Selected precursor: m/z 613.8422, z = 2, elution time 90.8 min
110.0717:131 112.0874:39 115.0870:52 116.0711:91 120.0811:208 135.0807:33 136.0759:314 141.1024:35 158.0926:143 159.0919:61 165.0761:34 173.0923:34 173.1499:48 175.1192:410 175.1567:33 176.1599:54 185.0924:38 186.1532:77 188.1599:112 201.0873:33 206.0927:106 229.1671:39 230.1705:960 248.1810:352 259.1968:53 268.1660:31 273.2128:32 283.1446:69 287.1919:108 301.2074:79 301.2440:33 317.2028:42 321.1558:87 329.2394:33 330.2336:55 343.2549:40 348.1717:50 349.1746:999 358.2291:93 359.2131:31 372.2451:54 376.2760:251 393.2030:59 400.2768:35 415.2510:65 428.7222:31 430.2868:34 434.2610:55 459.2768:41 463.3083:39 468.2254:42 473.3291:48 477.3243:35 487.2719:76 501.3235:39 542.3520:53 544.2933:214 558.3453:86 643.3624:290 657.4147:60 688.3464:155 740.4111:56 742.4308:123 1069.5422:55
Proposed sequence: [TMT6plex]-GAEGVVFYR (0.99)
Elemental formula: C54[13C]4H88N13[15N]O15
Monoisotopic mass: 1225.6658 Da
Precursor error: +3.3 ppm
Share of listed intensity explained: 46%
Measured neutral mass: 1225.670 Da
Fragment annotation: imm. R-NH3 = 112.0874 | imm. F = 120.0811 | imm. Y = 136.0759 | y1-NH3+ = 158.0926 | y1+ = 175.1192 | whole tag = 230.1705 | a1+ = 259.1968 | b1+ = 287.1919 | y2-NH3+ = 321.1558 | a2+ = 330.2336 | b2+ = 358.2291 | a3+ = 459.2768 | y3-NH3+ = 468.2254 | b3+ = 487.2719 | b4+ = 544.2933 | b5+ = 643.3624 | y6+ = 740.4111 | b6+ = 742.4308

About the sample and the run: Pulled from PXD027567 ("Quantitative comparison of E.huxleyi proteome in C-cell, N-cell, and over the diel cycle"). The sample originates from Emiliania huxleyi. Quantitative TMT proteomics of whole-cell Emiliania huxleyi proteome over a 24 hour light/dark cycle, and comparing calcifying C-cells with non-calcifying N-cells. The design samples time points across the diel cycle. Protease for the digest: trypsin. MS instrument: Q Exactive HF | fragmentation: HCD.